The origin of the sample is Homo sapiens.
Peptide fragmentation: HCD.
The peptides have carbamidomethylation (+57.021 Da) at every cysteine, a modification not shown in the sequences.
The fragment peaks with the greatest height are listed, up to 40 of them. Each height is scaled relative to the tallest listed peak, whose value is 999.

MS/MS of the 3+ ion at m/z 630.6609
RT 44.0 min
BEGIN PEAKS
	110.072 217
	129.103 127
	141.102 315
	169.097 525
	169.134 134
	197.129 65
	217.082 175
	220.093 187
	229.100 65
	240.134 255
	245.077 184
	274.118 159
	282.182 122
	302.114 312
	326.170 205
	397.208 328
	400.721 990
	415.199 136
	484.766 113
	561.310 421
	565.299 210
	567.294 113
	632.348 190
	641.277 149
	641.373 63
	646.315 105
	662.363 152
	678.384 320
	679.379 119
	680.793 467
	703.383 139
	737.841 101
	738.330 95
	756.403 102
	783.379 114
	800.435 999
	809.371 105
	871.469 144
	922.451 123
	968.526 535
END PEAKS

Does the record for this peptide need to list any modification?
No, nothing to report.

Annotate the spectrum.
129.103 -> y1-18, 141.102 -> int AP-28, 169.097 -> int AP, 169.134 -> int PV-28, 197.129 -> int PV, 217.082 -> a2, 229.100 -> int PM, 240.134 -> int APA, 245.077 -> b2, 282.182 -> int PAL, 326.170 -> int EPV, 397.208 -> int PVEA, 400.721 -> y8^2, 415.199 -> int PMVS, 484.766 -> y10^2, 561.310 -> y5, 565.299 -> int PVEAPA, 567.294 -> int PAAPMV, 632.348 -> y6, 641.277 -> b6, 703.383 -> y7, 738.330 -> b7, 800.435 -> y8, 809.371 -> b8, 871.469 -> y9, 922.451 -> b9, 968.526 -> y10

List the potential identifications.
DEPVEAPALPAPAAPMVSK
Certainty: confident
Competing matches: -

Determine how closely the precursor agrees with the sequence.
Computed m/z 630.6608, giving +0.2 ppm error.

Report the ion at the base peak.
For m/z 800.435, the assignment is y8: the last 8 residues (PAAPMVSK), charge 1+.

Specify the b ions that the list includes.
b2, b6, b7, b8 and b9.